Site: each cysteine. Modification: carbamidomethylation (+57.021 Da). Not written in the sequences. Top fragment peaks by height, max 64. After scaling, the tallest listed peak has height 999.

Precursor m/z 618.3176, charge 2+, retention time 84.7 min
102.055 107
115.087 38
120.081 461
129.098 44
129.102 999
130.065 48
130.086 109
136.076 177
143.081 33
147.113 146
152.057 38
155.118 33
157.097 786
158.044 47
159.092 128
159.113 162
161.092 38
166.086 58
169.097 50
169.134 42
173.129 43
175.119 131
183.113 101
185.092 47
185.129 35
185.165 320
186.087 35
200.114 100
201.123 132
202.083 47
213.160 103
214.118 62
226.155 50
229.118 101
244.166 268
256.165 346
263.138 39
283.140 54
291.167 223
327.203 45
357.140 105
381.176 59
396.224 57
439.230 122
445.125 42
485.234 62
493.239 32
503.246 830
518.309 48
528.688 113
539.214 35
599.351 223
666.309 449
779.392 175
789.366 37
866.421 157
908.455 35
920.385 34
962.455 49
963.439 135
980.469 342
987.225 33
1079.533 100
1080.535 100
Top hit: (carb)-LVNSLYPDGSK (confidence 0.99)
Mods: carbamylation on the N-terminus; Theoretical neutral mass: 1234.6194 Da; Mass error: +1.0 ppm; Matched intensity: 63%; Species: Homo sapiens; Precursor neutral mass: 1234.621 Da; Residues whose order the peaks leave open: P7-D8, G9-S10
Explained peaks:
* 129.102 = a1
* 503.246 = y5
* 157.097 = b1
* 666.309 = y6
* 256.165 = b2
* 980.469 = y9
* 291.167 = y3
* 136.076 = immonium Y
* 779.392 = y7
* 866.421 = y8
* 147.113 = y1
* 963.439 = y9-NH3
* 201.123 = int SL
* 439.230 = b4-H2O
* 130.086 = y1-NH3
* 357.140 = int PDGS
* 183.113 = int SL-H2O
* 1079.533 = y10
* 1080.535 = y10 isotope
* 214.118 = int VN
* 485.234 = y5-H2O
* 962.455 = y9-H2O
* 202.083 = int NS
* 173.129 = int SL-CO

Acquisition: The sample was sourced from Homo sapiens. Tissue lysis, tryptic digestion, phosphopeptide enrichment, LC-MS/MS on a Q Exactive. Recorded for this sample: method: Q Exactive. Protein cleavage by trypsin. Fragmentation method: HCD.